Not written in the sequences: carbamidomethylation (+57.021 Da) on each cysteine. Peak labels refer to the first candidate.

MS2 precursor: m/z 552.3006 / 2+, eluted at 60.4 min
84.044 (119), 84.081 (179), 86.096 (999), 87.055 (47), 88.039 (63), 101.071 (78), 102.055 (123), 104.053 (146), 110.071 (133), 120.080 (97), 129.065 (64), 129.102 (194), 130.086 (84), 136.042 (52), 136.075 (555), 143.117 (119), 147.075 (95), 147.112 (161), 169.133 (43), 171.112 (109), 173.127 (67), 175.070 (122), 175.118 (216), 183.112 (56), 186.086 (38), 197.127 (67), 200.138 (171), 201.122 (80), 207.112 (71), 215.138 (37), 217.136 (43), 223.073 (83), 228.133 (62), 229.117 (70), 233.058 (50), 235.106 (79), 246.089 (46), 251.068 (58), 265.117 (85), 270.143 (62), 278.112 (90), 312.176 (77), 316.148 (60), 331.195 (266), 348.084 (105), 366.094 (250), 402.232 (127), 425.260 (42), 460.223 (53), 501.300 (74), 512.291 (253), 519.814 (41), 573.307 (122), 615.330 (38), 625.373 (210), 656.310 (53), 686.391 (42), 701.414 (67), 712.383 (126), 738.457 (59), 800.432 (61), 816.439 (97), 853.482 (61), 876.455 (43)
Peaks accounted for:
imm L/I: 86.10
y3: 331.20
y1-18: 129.10
imm K-17: 84.08
y1: 147.11
y4: 402.23
b2: 175.07
y8: 816.44
a2: 147.08
y1-17: 130.09
y5: 501.30
y7: 701.41
imm D: 88.04
b3-18: 270.14
int(SLD): 316.15
Best candidate: SSLDSLVAPSK
Certainty: almost certain, 99%
Chemical formula: C47H82N12O18 | Calculated monoisotopic mass: 1102.5870 Da | Error: -0.3 ppm | Bonds covered: 7 of 10 | Source protein: N(6)-adenosine-methyltransferase non-catalytic subunit METTL14 (METTL14, A0A671X2D4) | Observed mass: 1102.587 Da

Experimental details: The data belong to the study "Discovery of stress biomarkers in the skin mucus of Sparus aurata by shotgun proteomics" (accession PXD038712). In terms of species, the sample is from Sparus aurata. Conditions of this sample: material: skin mucus; treatment: hypoxia. The enzyme used for digestion was trypsin. Instrument: Q Exactive.